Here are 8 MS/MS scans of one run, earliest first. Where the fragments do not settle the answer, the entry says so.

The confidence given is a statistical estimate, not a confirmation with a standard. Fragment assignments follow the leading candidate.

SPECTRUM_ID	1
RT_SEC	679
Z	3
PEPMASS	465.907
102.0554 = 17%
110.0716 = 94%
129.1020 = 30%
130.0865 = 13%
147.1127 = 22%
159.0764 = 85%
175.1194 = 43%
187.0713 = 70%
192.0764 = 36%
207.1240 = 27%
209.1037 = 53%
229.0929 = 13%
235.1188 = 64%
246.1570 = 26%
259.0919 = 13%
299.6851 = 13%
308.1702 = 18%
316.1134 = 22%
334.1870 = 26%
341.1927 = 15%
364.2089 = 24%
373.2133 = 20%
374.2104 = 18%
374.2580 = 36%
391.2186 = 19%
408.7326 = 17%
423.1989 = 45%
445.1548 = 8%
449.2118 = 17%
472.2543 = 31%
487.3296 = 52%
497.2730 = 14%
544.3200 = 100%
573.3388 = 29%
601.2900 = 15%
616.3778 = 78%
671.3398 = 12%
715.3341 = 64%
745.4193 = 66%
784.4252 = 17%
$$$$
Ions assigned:
| m/z | ion |
|---|---|
| 175.1194 | y1 |
| 374.2104 | y3 |
| 544.3200 | y5 |
| 341.1927 | y6 2+ |
| 472.2543 | b4 |
| 601.2900 | b5 |
| 715.3341 | b6 |
| 308.1702 | internal HGI |
| 102.0554 | E immonium |
| 110.0716 | H immonium |
Top hit: RLSN[Deamidated]ENHGIAQR
Confidence: 85%
Molecular formula: C56H94N22O20
Explained intensity: 30%

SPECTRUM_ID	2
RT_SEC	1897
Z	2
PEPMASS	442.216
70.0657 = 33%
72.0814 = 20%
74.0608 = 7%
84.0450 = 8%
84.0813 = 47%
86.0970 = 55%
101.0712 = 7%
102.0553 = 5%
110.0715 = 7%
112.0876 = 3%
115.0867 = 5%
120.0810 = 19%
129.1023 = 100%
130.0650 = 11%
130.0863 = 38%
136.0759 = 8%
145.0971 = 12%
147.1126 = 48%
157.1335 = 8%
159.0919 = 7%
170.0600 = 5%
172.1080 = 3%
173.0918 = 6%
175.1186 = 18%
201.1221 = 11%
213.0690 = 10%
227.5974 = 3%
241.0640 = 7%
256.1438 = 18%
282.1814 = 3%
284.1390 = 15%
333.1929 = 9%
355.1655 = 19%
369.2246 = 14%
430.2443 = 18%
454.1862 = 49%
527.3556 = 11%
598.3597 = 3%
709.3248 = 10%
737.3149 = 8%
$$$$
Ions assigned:
| m/z | ion |
|---|---|
| 147.1126 | y1 |
| 333.1929 | y2 |
| 430.2443 | y3 |
| 241.0640 | b2 |
| 454.1862 | b4 |
| 227.5974 | b4 2+ |
| 737.3149 | b6 |
| 129.1023 | y1-H2O |
| 130.0863 | y1-NH3 |
| 213.0690 | a2 |
| 709.3248 | a6 |
| 70.0657 | P immonium |
| 84.0813 | K-NH3 immonium |
| 112.0876 | R-NH3 immonium |
| 159.0919 | W immonium |
Top hit: C[Pyro-carbamidomethyl]PGRPWK
Confidence: 50%

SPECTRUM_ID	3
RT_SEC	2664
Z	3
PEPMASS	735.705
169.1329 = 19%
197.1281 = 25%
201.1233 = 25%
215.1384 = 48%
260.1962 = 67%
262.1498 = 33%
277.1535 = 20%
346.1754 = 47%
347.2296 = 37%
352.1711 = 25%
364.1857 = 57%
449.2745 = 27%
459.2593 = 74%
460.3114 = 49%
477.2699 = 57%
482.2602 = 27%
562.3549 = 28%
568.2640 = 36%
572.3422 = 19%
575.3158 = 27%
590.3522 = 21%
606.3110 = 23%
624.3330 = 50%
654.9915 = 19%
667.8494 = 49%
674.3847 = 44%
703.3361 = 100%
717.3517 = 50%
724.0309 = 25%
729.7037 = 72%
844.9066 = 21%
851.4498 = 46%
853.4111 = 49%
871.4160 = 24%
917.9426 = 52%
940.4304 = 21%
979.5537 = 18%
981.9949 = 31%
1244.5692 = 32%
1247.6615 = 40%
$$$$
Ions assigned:
| m/z | ion |
|---|---|
| 260.1962 | y2 |
| 347.2296 | y3 |
| 851.4498 | y7 |
| 979.5537 | y8 |
| 1247.6615 | y11 |
| 624.3330 | y11 2+ |
| 667.8494 | y12 2+ |
| 917.9426 | y16 2+ |
| 981.9949 | y17 2+ |
| 654.9915 | y17 3+ |
| 871.4160 | b7 |
| 844.9066 | y15-NH3 2+ |
| 482.2602 | b4-H2O |
| 940.4304 | b8-H2O |
| 215.1384 | a2 |
| 729.7037 | precursor-H2O 3+ |
| 201.1233 | internal SL |
Top hit: ELKEQQDSPGNKDFLQ[Deamidated]SLK
Confidence: 95%
Molecular formula: C95H153N25O35
Explained intensity: 42%

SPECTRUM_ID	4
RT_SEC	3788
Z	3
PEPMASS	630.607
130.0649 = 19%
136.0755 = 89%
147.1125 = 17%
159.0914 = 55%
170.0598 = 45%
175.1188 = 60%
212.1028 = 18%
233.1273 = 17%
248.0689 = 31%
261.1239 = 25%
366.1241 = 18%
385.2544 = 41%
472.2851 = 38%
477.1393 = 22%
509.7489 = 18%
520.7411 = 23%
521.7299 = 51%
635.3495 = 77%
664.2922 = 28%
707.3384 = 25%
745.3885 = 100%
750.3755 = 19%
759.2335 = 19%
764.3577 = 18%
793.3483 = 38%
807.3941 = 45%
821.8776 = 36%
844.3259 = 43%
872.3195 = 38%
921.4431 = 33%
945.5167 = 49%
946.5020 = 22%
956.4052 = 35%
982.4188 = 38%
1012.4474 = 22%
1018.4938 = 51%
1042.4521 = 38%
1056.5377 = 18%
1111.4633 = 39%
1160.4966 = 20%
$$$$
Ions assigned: none
Top hit: unassigned

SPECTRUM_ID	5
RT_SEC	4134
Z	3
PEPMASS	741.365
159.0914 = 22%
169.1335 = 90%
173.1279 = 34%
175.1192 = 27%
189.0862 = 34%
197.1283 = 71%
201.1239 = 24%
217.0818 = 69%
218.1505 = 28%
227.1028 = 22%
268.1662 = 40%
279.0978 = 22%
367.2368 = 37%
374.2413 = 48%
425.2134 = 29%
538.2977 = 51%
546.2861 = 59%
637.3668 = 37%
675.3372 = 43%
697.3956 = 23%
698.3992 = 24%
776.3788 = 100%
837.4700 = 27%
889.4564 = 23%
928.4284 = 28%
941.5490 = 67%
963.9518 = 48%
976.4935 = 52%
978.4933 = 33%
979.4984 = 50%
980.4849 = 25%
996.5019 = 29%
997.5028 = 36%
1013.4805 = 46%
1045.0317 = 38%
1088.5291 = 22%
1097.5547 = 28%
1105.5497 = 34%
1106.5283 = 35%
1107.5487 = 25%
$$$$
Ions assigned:
| m/z | ion |
|---|---|
| 218.1505 | y2 |
| 374.2413 | y4 |
| 928.4284 | y18 2+ |
| 963.9518 | y19 2+ |
| 1013.4805 | y20 2+ |
| 197.1283 | b2 |
| 367.2368 | b4 |
| 996.5019 | b10 |
| 201.1239 | y2-NH3 |
| 978.4933 | b10-H2O |
| 169.1335 | a2 |
| 268.1662 | internal PVA |
| 997.5028 | b10 13C |
Top hit: VPVAVQGEDTVQSLTQGDGVAK + an aluminium ion in place of three protons (+23.958 Da) (site open)
Confidence: 40%

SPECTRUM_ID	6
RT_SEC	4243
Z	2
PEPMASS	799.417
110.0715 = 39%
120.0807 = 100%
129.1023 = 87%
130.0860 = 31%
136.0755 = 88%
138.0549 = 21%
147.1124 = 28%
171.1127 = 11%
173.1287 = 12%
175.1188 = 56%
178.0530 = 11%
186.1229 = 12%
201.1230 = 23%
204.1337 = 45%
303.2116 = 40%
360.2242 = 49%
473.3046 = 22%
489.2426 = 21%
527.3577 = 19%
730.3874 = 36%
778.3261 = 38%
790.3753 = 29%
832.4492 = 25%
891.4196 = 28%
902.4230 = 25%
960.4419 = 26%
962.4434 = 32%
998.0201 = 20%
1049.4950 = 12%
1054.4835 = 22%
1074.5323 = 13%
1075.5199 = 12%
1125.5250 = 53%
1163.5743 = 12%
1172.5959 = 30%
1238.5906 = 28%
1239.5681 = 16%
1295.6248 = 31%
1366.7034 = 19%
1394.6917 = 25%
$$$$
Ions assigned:
| m/z | ion |
|---|---|
| 147.1124 | y1 |
| 204.1337 | y2 |
| 360.2242 | y4 |
| 473.3046 | y5 |
| 778.3261 | b6 |
| 891.4196 | b7 |
| 1054.4835 | b8 |
| 1125.5250 | b9 |
| 1238.5906 | b10 |
| 1295.6248 | b11 |
| 1394.6917 | b12 |
| 129.1023 | y1-H2O |
| 130.0860 | y1-NH3 |
| 186.1229 | y2-H2O |
| 1366.7034 | a12 |
| 136.0755 | Y immonium |
Top hit: RN[Deamidated]DYLDIYAIGVGK
Confidence: 95%
Molecular formula: C72H112N18O23
Explained intensity: 49%

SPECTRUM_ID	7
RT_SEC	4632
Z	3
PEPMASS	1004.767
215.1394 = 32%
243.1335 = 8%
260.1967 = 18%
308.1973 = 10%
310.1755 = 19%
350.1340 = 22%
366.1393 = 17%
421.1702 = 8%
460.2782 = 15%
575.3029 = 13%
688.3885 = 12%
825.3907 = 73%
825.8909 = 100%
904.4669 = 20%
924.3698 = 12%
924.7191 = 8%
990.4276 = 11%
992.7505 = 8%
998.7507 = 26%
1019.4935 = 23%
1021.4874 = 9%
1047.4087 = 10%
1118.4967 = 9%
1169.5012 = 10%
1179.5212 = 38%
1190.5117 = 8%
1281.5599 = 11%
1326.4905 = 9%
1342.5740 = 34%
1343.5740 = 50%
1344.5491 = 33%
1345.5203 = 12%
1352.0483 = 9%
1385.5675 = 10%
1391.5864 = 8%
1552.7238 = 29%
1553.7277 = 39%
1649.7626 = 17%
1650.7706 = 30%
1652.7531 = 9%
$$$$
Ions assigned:
| m/z | ion |
|---|---|
| 310.1755 | y2 |
| 1118.4967 | y9 |
| 1281.5599 | y10 |
| 1385.5675 | y23 2+ |
| 243.1335 | b2 |
| 1352.0483 | b23 2+ |
| 215.1394 | a2 |
| 350.1340 | internal ADY |
Top hit: ELSSFIDKGQELC[Carbamidomethyl]ADYSENTFTEYK with a potassium ion in place of a proton (+37.956 Da); the site is not settled
Confidence: 40%

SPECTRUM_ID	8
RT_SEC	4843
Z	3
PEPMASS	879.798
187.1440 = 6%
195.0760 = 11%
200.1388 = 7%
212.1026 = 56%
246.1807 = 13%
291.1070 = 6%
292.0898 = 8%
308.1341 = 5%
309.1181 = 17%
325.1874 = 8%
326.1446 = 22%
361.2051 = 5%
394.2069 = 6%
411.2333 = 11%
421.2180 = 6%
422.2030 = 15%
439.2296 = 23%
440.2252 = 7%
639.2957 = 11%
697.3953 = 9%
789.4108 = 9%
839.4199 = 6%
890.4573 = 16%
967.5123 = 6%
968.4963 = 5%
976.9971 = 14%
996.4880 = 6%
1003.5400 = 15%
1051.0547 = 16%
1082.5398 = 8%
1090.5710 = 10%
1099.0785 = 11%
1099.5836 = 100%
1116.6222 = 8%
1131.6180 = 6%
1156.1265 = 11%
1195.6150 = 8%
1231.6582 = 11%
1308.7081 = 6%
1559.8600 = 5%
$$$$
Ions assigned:
| m/z | ion |
|---|---|
| 246.1807 | y2 |
| 361.2051 | y3 |
| 789.4108 | y7 |
| 890.4573 | y8 |
| 1003.5400 | y9 |
| 1116.6222 | y10 |
| 1231.6582 | y11 |
| 1559.8600 | y14 |
| 1051.0547 | y19 2+ |
| 1099.5836 | y20 2+ |
| 1156.1265 | y21 2+ |
| 212.1026 | b2 |
| 326.1446 | b3 |
| 439.2296 | b4 |
| 1090.5710 | y20-H2O 2+ |
| 195.0760 | b2-NH3 |
| 308.1341 | b3-H2O |
| 309.1181 | b3-NH3 |
| 421.2180 | b4-H2O |
| 422.2030 | b4-NH3 |
| 411.2333 | a4 |
| 325.1874 | internal PNL |
| 639.2957 | internal PPETVD |
Top hit: NPNLPPETVDSLKN[Deamidated]ILTSNNIDVK selected as M+1
Confidence: 90%
Molecular formula: C114H190N30O41
Explained intensity: 76%

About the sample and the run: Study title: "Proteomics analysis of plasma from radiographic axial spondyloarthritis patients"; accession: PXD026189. Taxonomy: Homo sapiens. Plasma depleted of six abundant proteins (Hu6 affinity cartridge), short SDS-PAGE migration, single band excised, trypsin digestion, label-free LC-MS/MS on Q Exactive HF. The peptides come from proteins digested with trypsin. For these measurements the instrument was Q Exactive HF.